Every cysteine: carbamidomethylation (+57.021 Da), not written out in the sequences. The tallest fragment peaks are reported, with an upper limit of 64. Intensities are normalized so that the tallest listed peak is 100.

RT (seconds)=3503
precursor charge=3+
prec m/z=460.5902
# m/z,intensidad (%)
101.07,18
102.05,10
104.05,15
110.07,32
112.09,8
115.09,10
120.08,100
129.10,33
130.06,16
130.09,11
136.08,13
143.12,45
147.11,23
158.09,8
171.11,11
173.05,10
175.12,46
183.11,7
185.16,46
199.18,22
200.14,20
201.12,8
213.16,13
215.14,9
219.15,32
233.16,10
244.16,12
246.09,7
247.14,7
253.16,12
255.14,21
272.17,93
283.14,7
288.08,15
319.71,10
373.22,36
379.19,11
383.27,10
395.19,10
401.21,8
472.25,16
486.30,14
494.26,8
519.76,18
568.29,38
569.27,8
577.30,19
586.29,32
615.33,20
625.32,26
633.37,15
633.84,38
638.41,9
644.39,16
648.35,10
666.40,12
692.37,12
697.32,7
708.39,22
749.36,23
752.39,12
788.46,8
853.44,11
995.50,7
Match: ILRPWQNAEPR
Estimated confidence: 0.99
Competing matches: none in contention
PTMs: none; Monoisotopic mass: 1378.7470 Da; Precursor mass error: +1.3 ppm; Backbone bonds with an ion: 9 of 10; Source protein: Branchpoint-bridging protein (SF1, A0A671VE23); Species: Sparus aurata; Order not fixed by the main ion series: P4-W5
Identified fragments:
175.12	y(1)
272.17	y(2)
401.21	y(3)
472.25	y(4)
586.29	y(5)
577.30	y(9)^2
633.84	y(10)^2
383.27	b(3)
666.40	b(5)
158.09	y(1)-17
255.14	y(2)-17
697.32	y(6)-17
625.32	y(10)-17^2
199.18	a(2)
638.41	a(5)
101.07	imm(Q)
102.05	imm(E)
112.09	imm(R-17)

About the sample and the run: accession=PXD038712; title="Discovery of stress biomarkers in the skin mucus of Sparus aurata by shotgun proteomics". Sampled organism(s): Sparus aurata. Sample conditions: material: skin mucus; treatment: hypoxia. Enzymatic digestion was performed using trypsin. Instrument for these spectra: Q Exactive.